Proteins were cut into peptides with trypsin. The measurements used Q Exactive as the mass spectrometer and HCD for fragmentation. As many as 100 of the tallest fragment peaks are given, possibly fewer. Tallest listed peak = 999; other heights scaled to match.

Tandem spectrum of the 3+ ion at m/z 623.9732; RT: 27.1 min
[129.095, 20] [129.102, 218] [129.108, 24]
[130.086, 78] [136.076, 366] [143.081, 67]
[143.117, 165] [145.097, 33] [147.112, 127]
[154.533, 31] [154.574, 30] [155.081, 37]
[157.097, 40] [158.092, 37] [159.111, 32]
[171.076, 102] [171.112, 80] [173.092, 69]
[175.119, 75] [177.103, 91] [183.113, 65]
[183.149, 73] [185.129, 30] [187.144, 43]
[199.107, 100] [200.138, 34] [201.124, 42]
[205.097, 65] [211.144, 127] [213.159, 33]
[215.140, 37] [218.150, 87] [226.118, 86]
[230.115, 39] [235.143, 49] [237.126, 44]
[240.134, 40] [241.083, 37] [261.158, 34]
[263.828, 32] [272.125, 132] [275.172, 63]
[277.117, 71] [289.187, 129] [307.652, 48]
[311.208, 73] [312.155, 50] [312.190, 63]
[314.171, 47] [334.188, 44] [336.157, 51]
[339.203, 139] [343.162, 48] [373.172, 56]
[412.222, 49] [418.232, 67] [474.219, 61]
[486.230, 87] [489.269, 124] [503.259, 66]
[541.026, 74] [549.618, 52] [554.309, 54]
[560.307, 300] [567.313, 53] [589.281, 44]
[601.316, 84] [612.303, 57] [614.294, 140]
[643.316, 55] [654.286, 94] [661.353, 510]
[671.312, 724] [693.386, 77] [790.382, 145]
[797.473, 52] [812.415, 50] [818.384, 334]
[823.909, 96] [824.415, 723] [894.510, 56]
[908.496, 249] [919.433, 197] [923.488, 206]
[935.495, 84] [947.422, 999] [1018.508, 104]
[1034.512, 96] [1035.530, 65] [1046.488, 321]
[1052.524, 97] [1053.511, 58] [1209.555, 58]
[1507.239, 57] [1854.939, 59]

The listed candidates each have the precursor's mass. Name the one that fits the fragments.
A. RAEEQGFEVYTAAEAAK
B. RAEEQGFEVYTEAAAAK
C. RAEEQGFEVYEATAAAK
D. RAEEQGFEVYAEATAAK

The answer is A, RAEEQGFEVYTAAEAAK.

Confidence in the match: 99%
What each peak is: y(1) at 147.112; y(2) at 218.150; y(3) at 289.187; y(3) 2+ at 145.097; y(4) at 418.232; y(5) at 489.269; y(6) at 560.307; y(7) at 661.353; y(8) at 824.415; y(9) at 923.488; y(10) at 1052.524; b(4) at 486.230; b(5) at 614.294; b(5) 2+ at 307.652; b(6) at 671.312; b(6) 2+ at 336.157; b(7) at 818.384; b(8) at 947.422; b(8) 2+ at 474.219; b(9) at 1046.488; b(10) at 1209.555; y(1)-H2O at 129.102; y(1)-NH3 at 130.086; y(2)-H2O at 200.138; y(2)-NH3 at 201.124; y(10)-H2O at 1034.512; b(6)-NH3 at 654.286; a(6) at 643.316; a(7) at 790.382; a(8) at 919.433; int AA at 143.081; int TA-H2O at 155.081; int TA at 173.092; int GF-CO at 177.103; int GF at 205.097; int AAE at 272.125; int FE at 277.117; int AAEA at 343.162; int TAAE at 373.172; imm Y at 136.076